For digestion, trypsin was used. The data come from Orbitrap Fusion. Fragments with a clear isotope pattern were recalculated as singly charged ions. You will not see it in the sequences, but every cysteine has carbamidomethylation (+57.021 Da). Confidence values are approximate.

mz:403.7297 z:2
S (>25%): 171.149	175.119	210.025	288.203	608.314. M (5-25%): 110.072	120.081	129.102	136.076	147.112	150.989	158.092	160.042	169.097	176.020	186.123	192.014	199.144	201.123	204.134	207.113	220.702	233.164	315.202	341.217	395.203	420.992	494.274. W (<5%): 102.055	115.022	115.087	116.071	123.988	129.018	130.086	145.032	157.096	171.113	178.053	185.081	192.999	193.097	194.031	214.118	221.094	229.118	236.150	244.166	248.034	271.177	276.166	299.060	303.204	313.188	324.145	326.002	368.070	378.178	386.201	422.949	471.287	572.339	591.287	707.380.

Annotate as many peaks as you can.
175.119: y1 +R
395.203: y3 +GY
494.274: y4 +V
608.314: y5 +N
707.380: y6 +V
199.144: b2 +VV
313.188: b3 +N
158.092: y1-NH3
378.178: y3-NH3
591.287: y5-NH3
171.149: a2
136.076: Imm-Y

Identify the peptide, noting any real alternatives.
VVNVGYR
Reliability: very likely, 95%